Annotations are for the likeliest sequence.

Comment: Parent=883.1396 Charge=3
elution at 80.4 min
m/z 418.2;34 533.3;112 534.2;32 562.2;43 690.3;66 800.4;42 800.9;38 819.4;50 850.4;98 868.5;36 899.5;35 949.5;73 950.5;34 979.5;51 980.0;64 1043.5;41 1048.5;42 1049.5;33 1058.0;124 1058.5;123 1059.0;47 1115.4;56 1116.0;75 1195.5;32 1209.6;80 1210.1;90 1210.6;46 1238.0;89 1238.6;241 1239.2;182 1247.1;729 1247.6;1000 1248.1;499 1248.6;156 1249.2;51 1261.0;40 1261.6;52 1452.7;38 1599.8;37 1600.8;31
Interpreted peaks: {"562.2": "y5", "690.3": "y6 +Q", "819.4": "y7 +E", "1452.7": "y10 +NSK(tmtpro)", "1599.8": "y11 +F", "800.4": "y11^2", "899.5": "y13^2 +VV", "1058.0": "y16^2 +TSE", "533.3": "b2 +(tmtpro)-LD", "850.4": "b5 +TSE", "949.5": "b6 +V", "1048.5": "b7 +V", "1195.5": "b8 +F", "980.0": "b12^2", "1043.5": "b13^2 +Q", "534.2": "b2 isotope", "950.5": "b6 isotope", "1049.5": "b7 isotope", "1600.8": "y11 isotope"}
Interpretation: (tmtpro)-LDTSEVVFNSK(tmtpro)EQGSWGR, near certain
Chemical formula: C104[13C]14H185N27[15N]4O37
Calculated monoisotopic mass: 2646.3899 Da
Mass error: +2.7 ppm
Intensity explained: 22%
Bond coverage: 8 of 17
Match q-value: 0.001

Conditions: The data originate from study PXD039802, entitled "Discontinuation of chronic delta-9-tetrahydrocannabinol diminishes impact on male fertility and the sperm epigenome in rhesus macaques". Source organism: Macaca mulatta. The sample: run type: fraction series; material: seminal fluid; mixed conditions: pre-THC, moderate THC, heavy THC and post-discontinuation samples plus pooled reference. Protein digestion was performed with trypsin. Acquired on Orbitrap Fusion. Expect fragment mass errors of up to 0.5 m/z.